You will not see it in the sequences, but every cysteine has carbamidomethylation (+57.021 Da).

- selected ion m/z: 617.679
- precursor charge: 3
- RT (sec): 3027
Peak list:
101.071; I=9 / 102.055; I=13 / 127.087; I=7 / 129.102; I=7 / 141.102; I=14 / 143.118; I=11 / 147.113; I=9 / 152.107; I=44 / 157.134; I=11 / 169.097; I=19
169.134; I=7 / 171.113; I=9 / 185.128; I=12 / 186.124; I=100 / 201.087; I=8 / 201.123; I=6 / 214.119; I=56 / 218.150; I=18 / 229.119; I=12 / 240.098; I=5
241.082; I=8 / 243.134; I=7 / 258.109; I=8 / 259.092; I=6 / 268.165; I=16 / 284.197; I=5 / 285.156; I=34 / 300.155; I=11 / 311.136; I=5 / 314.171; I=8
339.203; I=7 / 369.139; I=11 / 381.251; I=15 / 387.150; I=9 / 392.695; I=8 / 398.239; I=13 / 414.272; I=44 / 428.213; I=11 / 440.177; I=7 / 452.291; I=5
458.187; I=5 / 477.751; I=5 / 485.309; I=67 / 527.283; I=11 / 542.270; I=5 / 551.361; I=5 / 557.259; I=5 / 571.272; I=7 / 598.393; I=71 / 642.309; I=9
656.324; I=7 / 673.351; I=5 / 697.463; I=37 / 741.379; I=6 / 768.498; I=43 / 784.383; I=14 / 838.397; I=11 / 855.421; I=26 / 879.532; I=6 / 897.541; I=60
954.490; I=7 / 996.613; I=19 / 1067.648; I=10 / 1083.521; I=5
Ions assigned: 147.11 = y1 +K | 218.15 = y2 +A | 414.27 = y3 +K(+68.03) | 485.31 = y4 +A | 598.39 = y5 +L | 697.46 = y6 +V | 768.50 = y7 +A | 897.54 = y8 +E | 996.61 = y9 +V | 1067.65 = y10 +A | 214.12 = b2 +NV | 285.16 = b3 +A | 398.24 = b4 +L | 527.28 = b5 +E | 656.32 = b6 +E | 784.38 = b7 +Q | 855.42 = b8 +A | 954.49 = b9 +V | 129.10 = y1-H2O | 201.12 = y2-NH3 | 879.53 = y8-H2O | 838.40 = b8-NH3 | 186.12 = a2 | 143.12 = internal VA-CO | 157.13 = internal AL-CO | 171.11 = internal VA | 185.13 = internal AL | 201.09 = internal EA | 229.12 = internal VE | 240.10 = internal EQ-H2O | 241.08 = internal EE-H2O | 243.13 = internal LE | 258.11 = internal EQ | 259.09 = internal EE | 268.17 = internal AK(+68.03) | 284.20 = internal VAL | 300.16 = internal AVE | 314.17 = internal ALE | 339.20 = internal AK(+68.03)A | 369.14 = internal EEQ-H2O | 381.25 = internal LAK(+68.03) | 387.15 = internal EEQ | 428.21 = internal EQAV | 458.19 = internal EEQA | 101.07 = Imm-Q | 102.06 = Imm-E
Match: NVALEEQAVEAVLAK(+68.03)AK
Probability: 99%
Molecular formula: C82H139N21O27 | Calculated monoisotopic mass: 1850.0149 Da | Matched intensity: 84% | Bonds covered: 15 of 16 | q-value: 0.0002 | Stretches of unproven order: N1-V2

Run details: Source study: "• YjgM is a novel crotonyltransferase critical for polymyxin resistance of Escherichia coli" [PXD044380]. Origin (species): Escherichia coli. Experimental condition: material: whole-cell protein; genotype: wild type; extract: crotonyl-lysine peptide enrichment. The protein sample was treated with trypsin for digestion. Spectra from Q Exactive, fragmentation method HCD.